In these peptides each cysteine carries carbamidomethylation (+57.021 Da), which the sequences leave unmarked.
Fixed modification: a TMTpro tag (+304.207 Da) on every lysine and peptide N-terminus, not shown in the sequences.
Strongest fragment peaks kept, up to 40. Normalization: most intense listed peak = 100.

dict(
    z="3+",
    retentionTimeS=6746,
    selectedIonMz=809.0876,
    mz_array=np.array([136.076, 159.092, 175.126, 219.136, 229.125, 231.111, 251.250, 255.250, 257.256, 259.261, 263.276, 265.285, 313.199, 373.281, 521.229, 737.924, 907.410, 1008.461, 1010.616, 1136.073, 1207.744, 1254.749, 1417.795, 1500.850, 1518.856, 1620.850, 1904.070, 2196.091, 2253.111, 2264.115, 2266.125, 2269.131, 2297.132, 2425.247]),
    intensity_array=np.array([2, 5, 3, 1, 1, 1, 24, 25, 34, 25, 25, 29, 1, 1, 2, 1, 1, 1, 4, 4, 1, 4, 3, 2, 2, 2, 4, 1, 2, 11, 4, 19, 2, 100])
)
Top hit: KGTDIMYTGTIDCWR (90%)
PTMs: only the fixed ones; Monoisotopic mass: 2424.2427 Da; Mass error: -0.7 ppm; Intensity explained: 36%; Backbone bonds with an ion: 5 of 14; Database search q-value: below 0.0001; Observed mass: 2424.241 Da
Fragment annotation:
precursor	2425.247
imm(W)	159.092
b6	1254.749
b4	1010.616
b7	1417.795
b8	1518.856
b8-H2O	1500.850
y3	521.229
imm(Y)	136.076
y7	907.410
y8	1008.461

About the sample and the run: Sample origin: Cricetulus griseus. Conditions of this sample: run type: fraction series; strain: CHO-K1 GS; material: cells; extract: tryptic peptides, high pH reversed-phase fraction; fraction: fraction 3. enzyme=trypsin. Acquired on timsTOF Pro.